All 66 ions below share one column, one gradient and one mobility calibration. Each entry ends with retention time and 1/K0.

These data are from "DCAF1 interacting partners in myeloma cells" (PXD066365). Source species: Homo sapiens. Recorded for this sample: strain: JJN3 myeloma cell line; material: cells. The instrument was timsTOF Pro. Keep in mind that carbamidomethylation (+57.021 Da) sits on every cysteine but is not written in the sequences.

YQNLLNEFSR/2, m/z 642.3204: 79.5 min, 1/K0 0.922
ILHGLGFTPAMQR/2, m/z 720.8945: 68.0 min, 1/K0 0.999
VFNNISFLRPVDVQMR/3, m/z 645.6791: 93.0 min, 1/K0 0.869
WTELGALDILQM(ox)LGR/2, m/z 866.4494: 111.0 min, 1/K0 1.088
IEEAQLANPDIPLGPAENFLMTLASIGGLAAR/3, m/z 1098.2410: 119.1 min, 1/K0 1.206
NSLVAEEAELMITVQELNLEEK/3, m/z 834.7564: 113.2 min, 1/K0 1.067
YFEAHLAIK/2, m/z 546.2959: 57.3 min, 1/K0 0.852
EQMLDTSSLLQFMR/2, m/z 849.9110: 106.0 min, 1/K0 1.070
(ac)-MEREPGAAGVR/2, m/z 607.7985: 43.3 min, 1/K0 0.891
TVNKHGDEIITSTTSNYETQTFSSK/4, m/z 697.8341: 60.1 min, 1/K0 0.875
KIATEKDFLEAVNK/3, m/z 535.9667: 59.7 min, 1/K0 0.797
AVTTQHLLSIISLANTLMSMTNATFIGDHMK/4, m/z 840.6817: 118.6 min, 1/K0 1.051
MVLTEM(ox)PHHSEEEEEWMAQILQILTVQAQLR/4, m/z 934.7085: 113.9 min, 1/K0 1.076
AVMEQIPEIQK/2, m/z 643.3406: 66.0 min, 1/K0 0.913
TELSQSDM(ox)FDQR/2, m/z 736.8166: 47.3 min, 1/K0 0.974
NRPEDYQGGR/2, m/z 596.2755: 11.3 min, 1/K0 0.870
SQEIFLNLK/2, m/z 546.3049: 75.2 min, 1/K0 0.882
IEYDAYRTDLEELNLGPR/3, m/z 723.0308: 91.2 min, 1/K0 0.888
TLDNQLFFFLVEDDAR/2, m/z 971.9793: 111.8 min, 1/K0 1.147
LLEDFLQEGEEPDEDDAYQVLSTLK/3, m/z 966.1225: 110.4 min, 1/K0 1.049
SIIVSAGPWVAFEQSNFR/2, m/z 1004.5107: 105.0 min, 1/K0 1.155
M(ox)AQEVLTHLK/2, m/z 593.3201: 41.9 min, 1/K0 0.912
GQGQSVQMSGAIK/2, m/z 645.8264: 41.3 min, 1/K0 0.916
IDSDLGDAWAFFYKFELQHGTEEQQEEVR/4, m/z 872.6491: 108.0 min, 1/K0 0.990
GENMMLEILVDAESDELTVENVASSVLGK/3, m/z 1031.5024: 119.1 min, 1/K0 1.082
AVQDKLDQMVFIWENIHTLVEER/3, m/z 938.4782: 111.0 min, 1/K0 1.113
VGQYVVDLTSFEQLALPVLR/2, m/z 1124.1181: 115.5 min, 1/K0 1.281
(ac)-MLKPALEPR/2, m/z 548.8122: 66.5 min, 1/K0 0.920
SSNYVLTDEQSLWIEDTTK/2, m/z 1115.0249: 95.0 min, 1/K0 1.229
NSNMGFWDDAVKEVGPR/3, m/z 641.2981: 86.0 min, 1/K0 0.877
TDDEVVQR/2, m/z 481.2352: 14.1 min, 1/K0 0.783
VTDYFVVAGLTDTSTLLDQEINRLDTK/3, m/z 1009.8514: 113.5 min, 1/K0 1.123
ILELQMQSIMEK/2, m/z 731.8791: 90.4 min, 1/K0 1.016
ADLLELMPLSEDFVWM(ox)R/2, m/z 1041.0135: 114.9 min, 1/K0 1.176
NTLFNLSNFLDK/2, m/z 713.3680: 103.2 min, 1/K0 0.991
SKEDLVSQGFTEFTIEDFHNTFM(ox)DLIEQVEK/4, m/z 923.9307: 116.3 min, 1/K0 1.072
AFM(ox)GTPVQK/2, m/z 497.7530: 35.3 min, 1/K0 0.818
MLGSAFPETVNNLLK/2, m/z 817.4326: 98.2 min, 1/K0 1.071
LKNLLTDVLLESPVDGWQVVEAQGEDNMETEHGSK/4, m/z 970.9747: 108.0 min, 1/K0 1.105
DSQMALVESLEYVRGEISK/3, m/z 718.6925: 103.4 min, 1/K0 0.919
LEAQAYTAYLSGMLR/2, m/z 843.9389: 99.7 min, 1/K0 1.067
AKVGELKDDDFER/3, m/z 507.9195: 42.1 min, 1/K0 0.779
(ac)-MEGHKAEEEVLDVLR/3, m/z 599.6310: 90.0 min, 1/K0 0.847
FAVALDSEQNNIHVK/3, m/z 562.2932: 64.9 min, 1/K0 0.832
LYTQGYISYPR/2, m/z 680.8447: 67.9 min, 1/K0 0.971
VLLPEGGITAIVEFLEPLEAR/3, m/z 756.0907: 118.9 min, 1/K0 1.009
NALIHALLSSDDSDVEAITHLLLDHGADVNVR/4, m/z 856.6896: 113.0 min, 1/K0 1.040
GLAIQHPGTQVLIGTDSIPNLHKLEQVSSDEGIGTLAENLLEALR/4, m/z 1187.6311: 113.9 min, 1/K0 1.194
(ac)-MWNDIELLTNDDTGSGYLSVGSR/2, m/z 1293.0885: 115.5 min, 1/K0 1.353
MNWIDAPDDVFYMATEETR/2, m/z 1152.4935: 110.1 min, 1/K0 1.253
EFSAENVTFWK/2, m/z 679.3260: 88.2 min, 1/K0 0.940
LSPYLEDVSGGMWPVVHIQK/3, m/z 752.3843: 98.6 min, 1/K0 0.913
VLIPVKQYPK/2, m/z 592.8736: 50.7 min, 1/K0 0.963
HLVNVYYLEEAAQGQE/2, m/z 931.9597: 90.3 min, 1/K0 1.118
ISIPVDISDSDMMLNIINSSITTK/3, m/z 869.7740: 114.0 min, 1/K0 0.975
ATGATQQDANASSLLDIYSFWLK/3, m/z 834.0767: 114.1 min, 1/K0 1.029
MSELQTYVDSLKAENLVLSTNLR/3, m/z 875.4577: 104.5 min, 1/K0 0.998
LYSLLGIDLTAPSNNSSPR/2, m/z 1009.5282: 99.6 min, 1/K0 1.170
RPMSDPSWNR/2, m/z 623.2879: 37.5 min, 1/K0 0.896
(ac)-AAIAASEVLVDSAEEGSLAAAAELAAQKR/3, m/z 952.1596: 117.5 min, 1/K0 1.215
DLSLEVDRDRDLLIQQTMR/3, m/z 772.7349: 91.7 min, 1/K0 0.944
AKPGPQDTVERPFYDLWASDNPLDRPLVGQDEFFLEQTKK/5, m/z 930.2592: 104.5 min, 1/K0 1.094
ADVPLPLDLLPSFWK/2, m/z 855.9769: 117.0 min, 1/K0 1.087
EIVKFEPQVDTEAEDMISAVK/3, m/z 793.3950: 96.0 min, 1/K0 0.939
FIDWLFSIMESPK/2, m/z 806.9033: 115.1 min, 1/K0 1.095
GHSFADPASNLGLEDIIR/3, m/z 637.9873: 93.1 min, 1/K0 0.831